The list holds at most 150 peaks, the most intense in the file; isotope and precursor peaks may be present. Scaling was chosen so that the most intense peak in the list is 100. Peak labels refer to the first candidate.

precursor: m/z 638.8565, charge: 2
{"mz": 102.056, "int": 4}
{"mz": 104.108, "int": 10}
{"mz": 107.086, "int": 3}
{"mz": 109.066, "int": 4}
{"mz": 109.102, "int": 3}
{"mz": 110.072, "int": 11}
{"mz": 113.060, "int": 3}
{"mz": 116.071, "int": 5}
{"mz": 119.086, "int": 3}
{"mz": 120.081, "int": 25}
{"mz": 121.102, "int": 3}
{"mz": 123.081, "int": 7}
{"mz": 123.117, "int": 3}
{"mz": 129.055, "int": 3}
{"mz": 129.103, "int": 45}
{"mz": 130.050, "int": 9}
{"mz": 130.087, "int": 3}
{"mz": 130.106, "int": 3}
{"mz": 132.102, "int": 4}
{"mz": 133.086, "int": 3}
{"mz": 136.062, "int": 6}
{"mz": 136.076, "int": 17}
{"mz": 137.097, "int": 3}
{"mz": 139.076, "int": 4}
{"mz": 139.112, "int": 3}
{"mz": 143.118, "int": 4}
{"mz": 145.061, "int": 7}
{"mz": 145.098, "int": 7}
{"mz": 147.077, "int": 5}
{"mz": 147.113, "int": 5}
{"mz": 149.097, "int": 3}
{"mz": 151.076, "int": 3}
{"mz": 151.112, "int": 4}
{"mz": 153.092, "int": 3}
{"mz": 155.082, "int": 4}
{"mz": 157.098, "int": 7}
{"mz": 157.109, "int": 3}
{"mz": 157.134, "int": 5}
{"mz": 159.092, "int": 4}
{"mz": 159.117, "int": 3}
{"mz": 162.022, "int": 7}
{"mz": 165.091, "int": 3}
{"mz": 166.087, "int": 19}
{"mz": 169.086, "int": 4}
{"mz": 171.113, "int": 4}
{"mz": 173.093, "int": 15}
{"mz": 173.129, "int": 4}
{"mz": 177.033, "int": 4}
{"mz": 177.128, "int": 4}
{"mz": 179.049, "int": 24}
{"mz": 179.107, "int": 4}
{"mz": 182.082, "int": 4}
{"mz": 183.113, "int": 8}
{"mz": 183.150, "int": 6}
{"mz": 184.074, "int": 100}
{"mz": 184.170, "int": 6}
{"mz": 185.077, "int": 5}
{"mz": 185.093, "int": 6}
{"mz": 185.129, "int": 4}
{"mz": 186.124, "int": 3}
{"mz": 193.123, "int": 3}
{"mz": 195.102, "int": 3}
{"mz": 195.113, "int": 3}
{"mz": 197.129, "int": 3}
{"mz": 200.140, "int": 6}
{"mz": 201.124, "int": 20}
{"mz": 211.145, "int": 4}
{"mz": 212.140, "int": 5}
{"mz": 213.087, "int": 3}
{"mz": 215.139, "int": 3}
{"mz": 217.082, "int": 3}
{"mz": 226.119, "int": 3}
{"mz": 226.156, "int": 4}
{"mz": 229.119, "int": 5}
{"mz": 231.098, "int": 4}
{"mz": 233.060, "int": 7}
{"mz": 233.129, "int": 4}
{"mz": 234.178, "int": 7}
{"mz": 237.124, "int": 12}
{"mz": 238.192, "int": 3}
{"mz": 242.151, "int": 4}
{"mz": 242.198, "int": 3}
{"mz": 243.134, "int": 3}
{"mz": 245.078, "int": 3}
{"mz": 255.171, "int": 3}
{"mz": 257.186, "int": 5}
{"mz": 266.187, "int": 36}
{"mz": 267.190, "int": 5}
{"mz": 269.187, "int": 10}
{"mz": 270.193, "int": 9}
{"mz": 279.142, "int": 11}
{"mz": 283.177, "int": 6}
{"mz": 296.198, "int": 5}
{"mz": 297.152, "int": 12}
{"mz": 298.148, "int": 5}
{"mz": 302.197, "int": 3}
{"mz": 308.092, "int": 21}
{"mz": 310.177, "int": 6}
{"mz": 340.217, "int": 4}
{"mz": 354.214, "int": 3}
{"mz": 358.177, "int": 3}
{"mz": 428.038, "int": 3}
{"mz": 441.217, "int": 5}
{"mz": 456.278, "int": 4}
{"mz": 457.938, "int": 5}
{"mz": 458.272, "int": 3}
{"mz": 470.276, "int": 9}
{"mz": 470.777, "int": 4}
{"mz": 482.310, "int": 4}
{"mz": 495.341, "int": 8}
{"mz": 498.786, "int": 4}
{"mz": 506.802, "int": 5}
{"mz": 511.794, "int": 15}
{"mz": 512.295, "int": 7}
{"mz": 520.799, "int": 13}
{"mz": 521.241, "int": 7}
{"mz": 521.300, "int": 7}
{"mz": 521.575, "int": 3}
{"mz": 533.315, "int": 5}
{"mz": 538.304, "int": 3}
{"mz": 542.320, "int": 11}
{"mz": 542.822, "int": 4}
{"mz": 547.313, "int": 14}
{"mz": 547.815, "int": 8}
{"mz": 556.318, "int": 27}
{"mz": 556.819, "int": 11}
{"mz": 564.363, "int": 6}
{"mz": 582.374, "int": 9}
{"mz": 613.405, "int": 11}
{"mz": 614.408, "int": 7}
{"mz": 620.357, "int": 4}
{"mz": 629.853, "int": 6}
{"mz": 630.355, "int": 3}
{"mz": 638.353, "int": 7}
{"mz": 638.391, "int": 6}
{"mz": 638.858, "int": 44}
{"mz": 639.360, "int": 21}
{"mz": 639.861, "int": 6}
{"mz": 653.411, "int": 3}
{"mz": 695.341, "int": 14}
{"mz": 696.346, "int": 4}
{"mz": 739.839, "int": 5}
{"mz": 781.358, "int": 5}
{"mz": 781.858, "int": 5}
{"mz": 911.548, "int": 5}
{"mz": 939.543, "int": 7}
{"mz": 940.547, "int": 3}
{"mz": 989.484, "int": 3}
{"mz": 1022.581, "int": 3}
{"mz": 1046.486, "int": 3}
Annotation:
- 166.09: y1 +F
- 237.12: y2 +A
- 695.34: y6
- 270.19: b2 +RL
- 495.34: b4 +PK
- 582.37: b5 +S
- 340.22: b6(2+) +P
- 939.54: b8 +PY
- 470.28: b8(2+)
- 520.80: b9(2+) +T
- 556.32: b10(2+) +A
- 564.36: b5-H2O
- 283.18: b5-NH3(2+)
- 1022.58: b9-H2O
- 511.79: b9-H2O(2+)
- 547.31: b10-H2O(2+)
- 242.20: a2
- 911.55: a8
- 629.85: precursor-H2O(2+)
- 638.86: precursor(2+)
- 358.18: int PPY
- 120.08: imm. F
- 136.08: imm. Y
- 470.78: b8(2+) M+1
- 512.30: b9-H2O(2+) M+1
- 521.30: b9(2+) M+1
- 547.82: b10-H2O(2+) M+1
- 556.82: b10(2+) M+1
- 630.36: precursor-H2O(2+) M+1
- 639.36: precursor(2+) M+1
- 639.86: precursor(2+) M+2
- 696.35: y6 M+1
- 940.55: b8 M+1
Possible peptides:
1. RLPKSPPYTAF, 99%
Modifications: none | Elemental formula: C61H93N15O15 | Theoretical neutral mass: 1275.6976 Da | Error: +0.7 ppm | Intensity explained: 31% | Bond coverage: 7 of 10 | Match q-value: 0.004 | Protein's organism: Mus musculus | Precursor neutral mass: 1275.698 Da | Order taken from the database: R1-L2, P3-K4, P7-Y8

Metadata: Sample: Mus musculus. Enzyme: none (no digestion step). Fragmentation type: HCD.